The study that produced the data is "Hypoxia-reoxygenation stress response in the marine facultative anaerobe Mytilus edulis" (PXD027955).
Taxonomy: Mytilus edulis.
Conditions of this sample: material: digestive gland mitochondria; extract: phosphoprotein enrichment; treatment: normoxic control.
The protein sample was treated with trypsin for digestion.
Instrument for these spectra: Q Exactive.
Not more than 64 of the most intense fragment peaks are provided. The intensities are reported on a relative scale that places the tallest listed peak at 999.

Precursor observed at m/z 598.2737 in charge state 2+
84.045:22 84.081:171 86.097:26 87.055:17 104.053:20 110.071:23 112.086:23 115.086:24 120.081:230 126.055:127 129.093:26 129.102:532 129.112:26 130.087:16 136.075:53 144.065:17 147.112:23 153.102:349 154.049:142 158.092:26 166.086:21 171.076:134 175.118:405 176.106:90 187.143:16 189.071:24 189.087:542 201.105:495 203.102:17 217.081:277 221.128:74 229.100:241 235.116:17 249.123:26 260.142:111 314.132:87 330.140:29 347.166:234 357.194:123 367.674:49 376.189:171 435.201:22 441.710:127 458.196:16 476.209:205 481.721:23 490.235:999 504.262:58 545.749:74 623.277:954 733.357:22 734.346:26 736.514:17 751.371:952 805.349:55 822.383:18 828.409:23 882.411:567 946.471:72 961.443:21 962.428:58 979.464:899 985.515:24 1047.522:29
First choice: SEPMKFEGDR - 99%
Precursor error: -0.9 ppm
Matched intensity: 79%
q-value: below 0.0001
Organism: Mytilus edulis
Observed mass: 1194.533 Da
Marked peaks:
84.045 22 immonium E-H2O
84.081 171 immonium K-NH3
86.097 26 none
87.055 17 none
104.053 20 immonium M
110.071 23 none
112.086 23 immonium R-NH3
115.086 24 none
120.081 230 immonium F
126.055 127 none
129.093 26 none
129.102 532 none
129.112 26 immonium R
130.087 16 none
136.075 53 none
144.065 17 none
147.112 23 none
153.102 349 none
154.049 142 none
158.092 26 y1-NH3
166.086 21 none
171.076 134 none
175.118 405 y1
176.106 90 none
187.143 16 none
189.071 24 none
189.087 542 a2
201.105 495 int PM-CO
203.102 17 none
217.081 277 b2
221.128 74 none
229.100 241 int PM
235.116 17 none
249.123 26 none
260.142 111 int MK
314.132 87 b3
330.140 29 y3-NH3
347.166 234 y3
357.194 123 int PMK
367.674 49 y6-NH3++
376.189 171 y6++
435.201 22 none
441.710 127 y7++
458.196 16 y4-H2O
476.209 205 y4
481.721 23 y8-NH3++
490.235 999 y8++
504.262 58 int PMKF
545.749 74 y9-H2O++
623.277 954 y5
733.357 22 y6-H2O
734.346 26 y6-NH3
736.514 17 none
751.371 952 y6
805.349 55 none
822.383 18 none
828.409 23 none
882.411 567 y7
946.471 72 none
961.443 21 none
962.428 58 none
979.464 899 y8
985.515 24 none
1047.522 29 none